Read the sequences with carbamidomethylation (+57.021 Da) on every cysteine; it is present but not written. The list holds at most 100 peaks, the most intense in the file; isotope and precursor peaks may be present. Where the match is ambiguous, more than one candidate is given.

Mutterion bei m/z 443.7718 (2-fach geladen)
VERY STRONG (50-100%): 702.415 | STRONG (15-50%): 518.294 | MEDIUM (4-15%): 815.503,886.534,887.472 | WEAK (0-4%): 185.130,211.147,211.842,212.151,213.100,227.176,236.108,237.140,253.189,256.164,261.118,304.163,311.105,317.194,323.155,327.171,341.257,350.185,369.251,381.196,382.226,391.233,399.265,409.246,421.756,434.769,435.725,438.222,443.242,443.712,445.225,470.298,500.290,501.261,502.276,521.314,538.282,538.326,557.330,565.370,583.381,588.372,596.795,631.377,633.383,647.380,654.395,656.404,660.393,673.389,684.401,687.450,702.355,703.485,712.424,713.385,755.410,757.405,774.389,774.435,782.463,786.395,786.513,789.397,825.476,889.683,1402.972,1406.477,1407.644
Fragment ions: 304.163: y2 +ER | 631.377: y5 +TIL | 702.415: y6 +A | 815.503: y7 +L | 185.130: b2 +AL | 256.164: b3 +A | 470.298: b5 +TI | 583.381: b6 +L | 712.424: b7 +E | 684.401: y6-H2O | 565.370: b6-H2O | 434.769: p-H2O++ | 886.534: p | 227.176: internal IL
Putative peptide: ALATILER
ID confidence: 90%
Could also be: ALAITLER (confidence 10%)
The peaks leave doubt about the order of one residue pair.
Formula: C39H71N11O12
Monoisotopic mass: 885.5284 Da
Error: +0.8 ppm
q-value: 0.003
Protein's organism: Mus musculus
Precursor neutral mass: 885.529 Da
Order not shown by the fragments: T4-I5

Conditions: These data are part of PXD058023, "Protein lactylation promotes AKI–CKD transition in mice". The analysed material came from Mus musculus. Sample details: material: kidney. Digestion: trypsin. Data were collected on timsTOF Pro. These are deconvoluted peaks, so an ion of higher charge, the precursor included, can appear at its 1+ m/z.